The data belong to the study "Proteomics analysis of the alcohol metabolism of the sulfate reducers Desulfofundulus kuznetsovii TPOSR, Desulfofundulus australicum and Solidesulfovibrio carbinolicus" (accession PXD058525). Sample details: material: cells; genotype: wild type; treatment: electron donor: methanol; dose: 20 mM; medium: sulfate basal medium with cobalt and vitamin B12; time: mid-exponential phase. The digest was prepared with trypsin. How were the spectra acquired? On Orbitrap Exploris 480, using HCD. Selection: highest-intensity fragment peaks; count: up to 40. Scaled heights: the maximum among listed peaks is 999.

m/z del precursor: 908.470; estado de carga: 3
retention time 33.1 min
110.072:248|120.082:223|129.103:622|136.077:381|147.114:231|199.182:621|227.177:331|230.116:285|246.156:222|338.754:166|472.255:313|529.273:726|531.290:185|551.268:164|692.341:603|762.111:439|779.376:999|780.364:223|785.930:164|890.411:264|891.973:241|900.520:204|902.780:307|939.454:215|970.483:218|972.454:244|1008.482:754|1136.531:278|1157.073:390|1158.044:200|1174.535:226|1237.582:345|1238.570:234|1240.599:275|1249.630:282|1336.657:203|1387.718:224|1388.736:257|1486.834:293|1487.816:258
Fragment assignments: 110.072 [imm. H] | 136.077 [imm. Y] | 199.182 [a2] | 227.177 [b2] | 230.116 [internal TQ] | 246.156 [y2] | 472.255 [y4] | 529.273 [y5] | 692.341 [y6] | 779.376 [y7] | 785.930 [b15-NH3++] | 890.411 [y8-NH3] | 902.780 [parent-NH3+++] | 972.454 [y17++] | 1008.482 [y9] | 1136.531 [y10] | 1237.582 [y11] | 1240.599 [y23-NH3++] | 1336.657 [y12] | 1387.718 [b13] | 1486.834 [b14]
Interpretation: LLGQALAIGHSYYVTQTQSYGPEAR
Confidence: 0.90
PTMs: none
Formula: C122H187N33O38
Monoisotopic mass: 2722.3715 Da
Bond coverage: 11 of 24
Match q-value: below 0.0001
Protein match: Pyruvate ferredoxin oxidoreductase (C3Y92_08665, A0A4P6HVD0)
Order not shown by the fragments: G3-I8, G9-Y13, T17-Q18, P22-E23, A24-R25